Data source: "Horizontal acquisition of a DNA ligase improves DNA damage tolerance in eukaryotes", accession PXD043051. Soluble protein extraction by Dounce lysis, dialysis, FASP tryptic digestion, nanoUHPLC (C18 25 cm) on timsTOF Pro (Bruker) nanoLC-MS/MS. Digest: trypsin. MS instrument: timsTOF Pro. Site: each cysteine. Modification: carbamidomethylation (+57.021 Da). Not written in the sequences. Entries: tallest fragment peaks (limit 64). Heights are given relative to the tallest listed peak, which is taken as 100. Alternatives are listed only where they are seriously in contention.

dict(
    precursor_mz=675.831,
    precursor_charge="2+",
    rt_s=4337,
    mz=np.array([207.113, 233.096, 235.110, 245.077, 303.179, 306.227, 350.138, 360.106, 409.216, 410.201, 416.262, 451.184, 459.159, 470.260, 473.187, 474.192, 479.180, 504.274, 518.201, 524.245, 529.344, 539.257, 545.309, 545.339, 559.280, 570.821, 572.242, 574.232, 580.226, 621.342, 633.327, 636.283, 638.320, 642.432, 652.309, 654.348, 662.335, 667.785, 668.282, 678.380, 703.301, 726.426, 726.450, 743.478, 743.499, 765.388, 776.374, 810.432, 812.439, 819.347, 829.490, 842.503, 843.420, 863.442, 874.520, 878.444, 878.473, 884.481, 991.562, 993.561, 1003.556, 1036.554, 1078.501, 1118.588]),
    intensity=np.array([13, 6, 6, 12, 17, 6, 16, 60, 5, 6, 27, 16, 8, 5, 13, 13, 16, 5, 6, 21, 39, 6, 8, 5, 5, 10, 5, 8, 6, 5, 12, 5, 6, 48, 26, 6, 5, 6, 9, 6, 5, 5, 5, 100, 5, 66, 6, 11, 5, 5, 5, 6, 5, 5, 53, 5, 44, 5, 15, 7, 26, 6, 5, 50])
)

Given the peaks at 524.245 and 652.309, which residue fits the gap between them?
Gap of 128.064 observed, consistent with residue mass 128.059 for glutamine (Q).

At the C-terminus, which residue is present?
R, that is, arginine.

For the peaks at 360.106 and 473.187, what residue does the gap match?
The distance between the peaks is 113.081, which fits the residue mass of leucine or isoleucine (L/I), 113.084.

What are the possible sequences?
DEDLLLQDFSR - 99%

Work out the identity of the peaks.
245.077: b2+
360.106: b3+
409.216: y3+
470.260: int LLQD
473.187: b4+
524.245: y4+
652.309: y5+
765.388: y6+
878.473: y7+
991.562: y8+

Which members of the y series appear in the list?
y3, y4, y5, y6, y7 and y8.

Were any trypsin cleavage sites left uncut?
There are none.

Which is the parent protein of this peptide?
Translocon-associated protein subunit gamma (EDS130_LOCUS528, A0A816FI46, Adineta ricciae), residues 10 to 20 (shared; other genes: 1).

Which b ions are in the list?
b2, b3 and b4.